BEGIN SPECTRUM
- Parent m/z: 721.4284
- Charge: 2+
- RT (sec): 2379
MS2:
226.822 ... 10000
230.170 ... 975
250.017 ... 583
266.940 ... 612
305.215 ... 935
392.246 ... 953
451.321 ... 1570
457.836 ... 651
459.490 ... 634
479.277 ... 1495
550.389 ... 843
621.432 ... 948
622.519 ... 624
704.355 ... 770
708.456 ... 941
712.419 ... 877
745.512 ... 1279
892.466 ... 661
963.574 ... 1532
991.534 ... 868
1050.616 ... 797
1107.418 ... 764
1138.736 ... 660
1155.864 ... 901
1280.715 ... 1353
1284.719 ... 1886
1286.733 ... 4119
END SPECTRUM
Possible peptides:
1. [+304.2071]-SSPSASAVK[+304.2071] - 99%
Modifications: a TMTpro tag on the N-terminus and a TMTpro tag on K9
Elemental formula: C50[13C]14H110N12[15N]4O20
Error: -0.8 ppm
Explained intensity: 32%
Bond coverage: 6 of 8
Precursor neutral mass: 1440.842 Da
Annotated peaks: y1+ 451.321, y7+ 963.574, b2+ 479.277, b1+ 392.246, y3+ 621.432, y4+ 708.456, whole tag 305.215, p-H2O++ 712.419, b8+ 991.534, y2+ 550.389, y8+ 1050.616, b7+ 892.466

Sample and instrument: The enzyme used for digestion was trypsin. Source instrument: Orbitrap Fusion Lumos.